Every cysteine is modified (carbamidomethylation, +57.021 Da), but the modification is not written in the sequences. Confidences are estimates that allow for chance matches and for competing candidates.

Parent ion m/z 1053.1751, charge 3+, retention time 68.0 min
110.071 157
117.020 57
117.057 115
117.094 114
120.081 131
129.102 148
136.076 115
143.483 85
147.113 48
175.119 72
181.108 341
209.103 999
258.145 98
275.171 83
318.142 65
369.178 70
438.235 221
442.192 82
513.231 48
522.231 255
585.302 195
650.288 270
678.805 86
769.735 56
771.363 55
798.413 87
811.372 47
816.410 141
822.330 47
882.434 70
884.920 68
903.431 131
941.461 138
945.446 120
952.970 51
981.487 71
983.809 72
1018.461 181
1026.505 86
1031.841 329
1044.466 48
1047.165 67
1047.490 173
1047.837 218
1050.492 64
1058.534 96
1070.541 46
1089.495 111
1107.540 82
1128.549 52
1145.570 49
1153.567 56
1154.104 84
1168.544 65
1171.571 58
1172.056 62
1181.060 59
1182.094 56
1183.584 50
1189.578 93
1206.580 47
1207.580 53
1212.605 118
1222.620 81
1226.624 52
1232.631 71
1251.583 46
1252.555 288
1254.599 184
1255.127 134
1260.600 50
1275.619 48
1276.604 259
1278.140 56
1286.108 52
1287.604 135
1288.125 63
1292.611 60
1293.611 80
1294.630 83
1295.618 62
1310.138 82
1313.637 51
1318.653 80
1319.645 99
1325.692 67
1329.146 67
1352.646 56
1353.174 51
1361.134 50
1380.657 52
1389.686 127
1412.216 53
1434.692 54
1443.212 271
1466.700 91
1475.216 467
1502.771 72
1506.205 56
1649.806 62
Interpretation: HAPTDQPGVDAYKQM[Oxidation]LISMLM[Oxidation]NVFYQK
Assignment confidence: 0.99
Alternatives: none
Mods: oxidation on M15 and oxidation on M21
Molecular formula: C140H217N35O42S3
Mass error: -1.5 ppm
Intensity explained: 66%
Bond coverage: 20 of 26
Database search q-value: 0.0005
From protein: Condensin complex subunit capg-1 (capg-1, G5EFJ4)
Taxon: Caenorhabditis elegans
Observed mass: 3156.503 Da
Annotation: {"imm(H)": 110.071, "imm(F)": 120.081, "y1-H2O": 129.102, "imm(Y)": 136.076, "y1": 147.113, "a2": 181.108, "b2": 209.103, "y2-NH3": 258.145, "y2": 275.171, "internal PGVD": 369.178, "y3": 438.235, "internal PTDQ": 442.192, "b5": 522.231, "y4": 585.302, "b6": 650.288, "y6": 798.413, "y13-H2O 2+": 816.410, "b16 2+": 884.920, "b9": 903.431, "b17 2+": 941.461, "y7": 945.446, "y25 3+": 983.809, "b10": 1018.461, "y16-NH3 2+": 1026.505, "p-CH4SO 3+": 1031.841, "p-H2O 3+": 1047.165, "p-NH3 3+": 1047.490, "b19 2+": 1050.492, "y8": 1058.534, "y17 2+": 1070.541, "b11": 1089.495, "b21-NH3 2+": 1172.056, "y9": 1189.578, "y10-CH4SO": 1212.605, "b12": 1252.555, "y10": 1276.604, "y22-NH3 2+": 1310.138, "y22 2+": 1318.653, "y11-CH4SO": 1325.692, "b13": 1380.657, "y11": 1389.686, "y25-CH4SO 2+": 1443.212, "y25-NH3 2+": 1466.700, "y25 2+": 1475.216, "y12": 1502.771, "b26 2+": 1506.205, "y13": 1649.806}

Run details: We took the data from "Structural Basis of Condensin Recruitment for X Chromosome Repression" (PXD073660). The sample was prepared from Caenorhabditis elegans. Experimental condition: treatment: BS3 cross-linking; dose: 0.5 mM BS3; extract: in-gel trypsin digest of cross-linked bands. Proteins were digested with trypsin. The peptides were measured on Orbitrap Ascend.